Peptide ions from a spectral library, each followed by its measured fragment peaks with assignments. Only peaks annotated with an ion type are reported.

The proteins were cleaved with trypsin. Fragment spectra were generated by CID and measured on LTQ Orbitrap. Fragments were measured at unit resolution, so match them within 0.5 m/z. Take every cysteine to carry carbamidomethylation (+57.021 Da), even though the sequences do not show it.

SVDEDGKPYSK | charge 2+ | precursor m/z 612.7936
- 234.23 | 4 <y2+>
- 284.17 | 4 <b3-H2O+>
- 302.32 | 4 <b3+>
- 340.27 | 3 <y6++>
- 462.55 | 16 <y8++>
- 476.38 | 5 <y4-H2O+>
- 494.39 | 46 <y4+>
- 495.56 | 10 <y4+ 13C>
- 520.10 | 100 <y9++>
- 546.34 | 7 <b5+>
- 569.33 | 4 <y10++>
- 603.92 | 46 <p-H2O++>
- 661.54 | 7 <y6-H2O+>
- 679.62 | 22 <y6+>
- 713.45 | 5 <b7-H2O+>
- 731.49 | 5 <b7+>
- 776.42 | 5 <y7-H2O+>
- 794.47 | 21 <y7+>
- 795.53 | 7 <y7+ 13C>
- 905.48 | 8 <y8-H2O+>
- 906.39 | 3 <y8-H2O+ 13C>
- 923.54 | 10 <y8+>
- 924.63 | 4 <y8+ 13C>
- 991.50 | 5 <b9+>
- 1038.55 | 24 <y9+>
- 1039.67 | 19 <y9+ 13C>
- 1078.57 | 3 <b10+>
Chance of being right: 99%

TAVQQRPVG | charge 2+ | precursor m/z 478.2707
- 175.14 | 10 <y2+>
- 272.23 | 27 <y3+ or b3+>
- 392.41 | 78 <y7++>
- 400.16 | 10 <b4+>
- 428.35 | 37 <y4+>
- 429.42 | 9 <y4+ 13C>
- 469.34 | 23 <p-H2O++>
- 528.31 | 14 <b5+>
- 556.44 | 45 <y5+>
- 684.54 | 100 <y6+>
- 685.50 | 22 <y6+ 13C>
- 783.65 | 39 <y7+>
- 784.61 | 7 <y7+ 13C>
Chance of being right: 99%